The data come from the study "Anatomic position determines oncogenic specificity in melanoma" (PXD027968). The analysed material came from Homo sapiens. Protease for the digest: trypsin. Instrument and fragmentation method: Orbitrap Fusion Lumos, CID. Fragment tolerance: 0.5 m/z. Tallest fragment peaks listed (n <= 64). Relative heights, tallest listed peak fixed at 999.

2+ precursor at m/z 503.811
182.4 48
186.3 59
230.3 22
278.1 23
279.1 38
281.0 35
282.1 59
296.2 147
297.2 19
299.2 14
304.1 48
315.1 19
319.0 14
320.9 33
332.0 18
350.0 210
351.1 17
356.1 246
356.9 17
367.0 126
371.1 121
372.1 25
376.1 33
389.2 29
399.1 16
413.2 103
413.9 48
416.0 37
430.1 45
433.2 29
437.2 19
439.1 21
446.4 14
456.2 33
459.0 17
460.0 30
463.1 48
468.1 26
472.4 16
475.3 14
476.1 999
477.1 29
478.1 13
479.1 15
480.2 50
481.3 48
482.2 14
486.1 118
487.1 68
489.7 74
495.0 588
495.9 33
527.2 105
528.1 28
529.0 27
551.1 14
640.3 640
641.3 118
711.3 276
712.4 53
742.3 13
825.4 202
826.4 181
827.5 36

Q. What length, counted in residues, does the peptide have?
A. Number of residues: 7.

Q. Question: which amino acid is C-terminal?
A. Tyrosine, written Y.

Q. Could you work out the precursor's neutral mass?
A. 1005.607 Da, where the mass equals 2 times (m/z − 1.00728).

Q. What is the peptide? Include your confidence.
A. [+229.1629]-IIAIANY
ID confidence: firm

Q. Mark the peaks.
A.
296.2	y2
367.0	y3
480.2	y4
456.2	b2
527.2	b3
640.3	b4
711.3	b5
825.4	b6
278.1	y2-H2O
350.0	y3-NH3
463.1	y4-NH3
495.0	prec-H2O(2+)
351.1	y3-NH3 13C
528.1	b3 13C
641.3	b4 13C
712.4	b5 13C

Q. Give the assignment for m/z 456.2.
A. m/z 456.2 represents b2, namely the first 2 residues (II), charge 1+.